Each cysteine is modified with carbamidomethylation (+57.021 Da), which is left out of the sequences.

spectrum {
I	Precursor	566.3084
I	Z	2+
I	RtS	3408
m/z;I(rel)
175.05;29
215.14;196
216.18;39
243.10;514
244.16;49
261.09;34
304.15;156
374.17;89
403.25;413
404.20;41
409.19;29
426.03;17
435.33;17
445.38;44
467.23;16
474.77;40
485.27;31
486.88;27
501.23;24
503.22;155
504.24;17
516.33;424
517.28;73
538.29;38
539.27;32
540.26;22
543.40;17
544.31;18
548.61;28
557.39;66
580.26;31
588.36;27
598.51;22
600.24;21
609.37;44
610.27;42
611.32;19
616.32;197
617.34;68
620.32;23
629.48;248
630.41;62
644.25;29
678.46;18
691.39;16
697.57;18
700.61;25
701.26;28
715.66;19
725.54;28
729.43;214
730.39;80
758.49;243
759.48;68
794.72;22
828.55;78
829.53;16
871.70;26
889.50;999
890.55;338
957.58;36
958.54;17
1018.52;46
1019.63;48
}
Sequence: IEMELIVER [0.99]
Theoretical neutral mass: 1130.6005 Da | Explained intensity: 84% | Bonds covered: 8 of 8 | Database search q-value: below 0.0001 | Source protein: DNA-directed RNA polymerase subunit alpha (rpoA, A0A9X5R4P3) | Location: 134-142 | Order not fixed by the main ion series: none
What each peak is:
- y1, 175.05
- a2, 215.14
- b2, 243.10
- y2, 304.15
- b3, 374.17
- y3, 403.25
- y3 isotope, 404.20
- y7++, 445.38
- b4-H2O, 485.27
- b4, 503.22
- b4 isotope, 504.24
- y4, 516.33
- y4 isotope, 517.28
- prec-H2O++, 557.39
- a5, 588.36
- b5, 616.32
- b5 isotope, 617.34
- y5, 629.48
- y5 isotope, 630.41
- b6, 729.43
- b6 isotope, 730.39
- y6, 758.49
- y6 isotope, 759.48
- b7, 828.55
- b7 isotope, 829.53
- y7, 889.50
- y7 isotope, 890.55
- b8, 957.58
- b8 isotope, 958.54
- y8, 1018.52

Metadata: Sampled organism(s): Cutibacterium granulosum DSM 20700. Enzyme: trypsin. Fragment spectra were generated by CID and measured on Orbitrap Fusion Lumos. The fragment scans are low resolution (about ±0.5 m/z).